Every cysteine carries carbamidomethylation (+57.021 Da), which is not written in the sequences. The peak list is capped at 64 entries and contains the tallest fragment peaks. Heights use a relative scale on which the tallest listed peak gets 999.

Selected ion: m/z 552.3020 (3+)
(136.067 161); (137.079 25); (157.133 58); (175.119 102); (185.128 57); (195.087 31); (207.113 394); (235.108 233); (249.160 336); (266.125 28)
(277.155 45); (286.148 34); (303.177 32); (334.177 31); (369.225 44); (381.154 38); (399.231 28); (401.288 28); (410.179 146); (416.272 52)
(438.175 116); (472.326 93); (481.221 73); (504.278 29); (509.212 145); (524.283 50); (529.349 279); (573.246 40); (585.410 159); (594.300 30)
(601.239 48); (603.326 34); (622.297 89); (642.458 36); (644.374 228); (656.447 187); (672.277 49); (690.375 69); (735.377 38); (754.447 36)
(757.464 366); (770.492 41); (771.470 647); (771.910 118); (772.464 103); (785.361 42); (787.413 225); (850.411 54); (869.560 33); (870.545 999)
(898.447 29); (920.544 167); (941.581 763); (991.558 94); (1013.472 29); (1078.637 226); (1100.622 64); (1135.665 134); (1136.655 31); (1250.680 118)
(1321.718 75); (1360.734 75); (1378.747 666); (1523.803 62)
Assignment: LYGADGHALIDLLQR
Chance of being right: 99%
Close rivals: nothing close
Modifications: none
Formula: C74H119N21O22
Calculated mass: 1653.8839 Da
Precursor mass error: +0.2 ppm
Explained intensity: 55%
Bonds covered: 12 of 14
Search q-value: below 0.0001
Fragment matches: 175.119: y1 | 303.177: y2 | 529.349: y4 | 644.374: y5 | 757.464: y6 | 870.545: y7 | 941.581: y8 | 1078.637: y9 | 1135.665: y10 | 1250.680: y11 | 1321.718: y12 | 1378.747: y13 | 277.155: b2 | 334.177: b3 | 785.361: b8 | 898.447: b9 | 286.148: y2-NH3 | 399.231: y3-NH3 | 1360.734: y13-H2O | 1523.803: y14-H2O | 249.160: a2 | 157.133: AL-CO internal | 185.128: AL internal | 195.087: GH internal | 266.125: GHA internal | 381.154: ADGH internal

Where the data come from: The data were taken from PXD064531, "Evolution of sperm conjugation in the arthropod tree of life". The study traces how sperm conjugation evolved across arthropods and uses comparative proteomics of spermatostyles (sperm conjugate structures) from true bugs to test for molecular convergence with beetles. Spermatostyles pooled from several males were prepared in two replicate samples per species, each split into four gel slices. Recorded for this sample: organism: Cuerna striata; material: spermatostyles (pooled from several males); extract: SDS-PAGE gel slice, in-gel tryptic digest; fraction: gel slice 3. Protein cleavage by trypsin. Measured on Orbitrap Fusion Lumos.